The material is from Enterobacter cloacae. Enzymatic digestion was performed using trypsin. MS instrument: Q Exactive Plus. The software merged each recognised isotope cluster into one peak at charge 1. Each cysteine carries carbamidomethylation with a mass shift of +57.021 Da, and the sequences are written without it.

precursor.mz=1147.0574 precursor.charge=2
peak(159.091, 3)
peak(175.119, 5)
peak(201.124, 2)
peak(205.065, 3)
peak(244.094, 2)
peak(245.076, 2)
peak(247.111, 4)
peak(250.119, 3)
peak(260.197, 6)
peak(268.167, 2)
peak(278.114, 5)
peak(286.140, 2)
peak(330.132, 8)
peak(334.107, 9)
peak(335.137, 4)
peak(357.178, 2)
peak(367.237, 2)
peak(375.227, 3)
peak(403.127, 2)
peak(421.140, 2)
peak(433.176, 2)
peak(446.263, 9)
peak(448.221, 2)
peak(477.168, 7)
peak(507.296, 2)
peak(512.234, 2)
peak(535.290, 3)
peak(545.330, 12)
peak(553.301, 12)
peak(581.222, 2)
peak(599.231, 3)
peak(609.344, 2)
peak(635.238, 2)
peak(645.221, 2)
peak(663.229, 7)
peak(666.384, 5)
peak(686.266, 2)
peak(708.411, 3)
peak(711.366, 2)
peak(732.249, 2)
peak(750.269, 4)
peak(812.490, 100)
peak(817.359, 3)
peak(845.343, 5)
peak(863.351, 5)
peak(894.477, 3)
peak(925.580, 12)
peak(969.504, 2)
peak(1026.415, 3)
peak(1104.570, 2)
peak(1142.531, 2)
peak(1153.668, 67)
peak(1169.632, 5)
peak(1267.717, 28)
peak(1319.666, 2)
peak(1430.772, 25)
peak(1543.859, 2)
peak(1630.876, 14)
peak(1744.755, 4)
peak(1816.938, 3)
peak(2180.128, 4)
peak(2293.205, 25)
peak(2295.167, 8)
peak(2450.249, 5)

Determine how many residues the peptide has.
21 residues long.

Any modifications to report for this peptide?
Yes, it has oxidation on M4.

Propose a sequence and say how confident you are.
DDVM[Oxidation]GESLYNPMLPGIVADLK
Certainty: near certain
Not ruled out: -

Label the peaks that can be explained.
[(201.124, "int SL"), (205.065, "int M[Oxidation]G"), (247.111, "int VM[Oxidation]"), (250.119, "int YN-CO"), (260.197, "y2"), (268.167, "int LPG"), (278.114, "int YN"), (286.140, "int VAD"), (330.132, "b3"), (334.107, "int M[Oxidation]GE"), (367.237, "int PGIV"), (375.227, "y3"), (421.140, "int M[Oxidation]GES"), (433.176, "int VM[Oxidation]GE"), (446.263, "y4"), (477.168, "b4"), (545.330, "y5"), (553.301, "int PGIVAD"), (599.231, "b6-CH4SO"), (609.344, "int PMLPGI"), (635.238, "a6"), (645.221, "b6-H2O"), (663.229, "b6"), (686.266, "b7-CH4SO"), (732.249, "b7-H2O"), (750.269, "b7"), (812.490, "y8"), (845.343, "b8-H2O"), (863.351, "b8"), (925.580, "y9"), (1026.415, "b9"), (1153.668, "y11"), (1267.717, "y12"), (1430.772, "y13"), (1543.859, "y14"), (1630.876, "y15"), (1816.938, "y17")]

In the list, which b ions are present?
b3, b4, b6, b7, b8 and b9.

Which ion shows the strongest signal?
You are looking at y8 at m/z 812.490, which corresponds to the last 8 residues (PGIVADLK), charge 1+.